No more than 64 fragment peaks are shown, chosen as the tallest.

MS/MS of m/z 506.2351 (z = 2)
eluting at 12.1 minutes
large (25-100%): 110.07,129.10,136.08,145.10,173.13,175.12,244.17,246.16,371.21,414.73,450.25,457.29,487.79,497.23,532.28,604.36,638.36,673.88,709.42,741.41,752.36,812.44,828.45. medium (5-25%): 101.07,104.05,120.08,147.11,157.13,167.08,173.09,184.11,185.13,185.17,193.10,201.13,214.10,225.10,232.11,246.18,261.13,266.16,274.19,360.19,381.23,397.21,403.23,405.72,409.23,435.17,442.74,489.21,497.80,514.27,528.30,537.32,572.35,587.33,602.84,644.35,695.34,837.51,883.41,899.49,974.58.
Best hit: QMGYEEVR
Match confidence: high
Mods: none
Molecular formula: C42H66N12O15S
Calculated monoisotopic mass: 1010.4491 Da
Matched intensity: 21%
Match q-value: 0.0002
Protein match: Transcription termination/antitermination protein NusG (nusG, A0A8S0W1Y4)
Location: 109-116
Protein's organism: Acididesulfobacillus acetoxydans
Residues whose order the peaks leave open: none
Explained peaks:
| m/z | ion |
|---|---|
| 101.07 | a1 |
| 104.05 | Imm-M |
| 136.08 | Imm-Y |
| 175.12 | y1 |
| 232.11 | a2 |
| 274.19 | y2 |
| 403.23 | y3 |
| 497.23 | precursor-H2O++ |
| 514.27 | y4-H2O |
| 532.28 | y4 |
| 695.34 | y5 |
| 752.36 | y6 |
| 883.41 | y7 |

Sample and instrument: Sample source (organism): Acididesulfobacillus acetoxydans. Conditions of this sample: strain: DSM 29876; material: cells; medium: anoxic basal medium with glycerol and yeast extract; time: mid-exponential phase; treatment: nitrate as electron acceptor (20 mM nitrate). For digestion, trypsin was used. Fragment spectra were generated by HCD and measured on Orbitrap Exploris 480.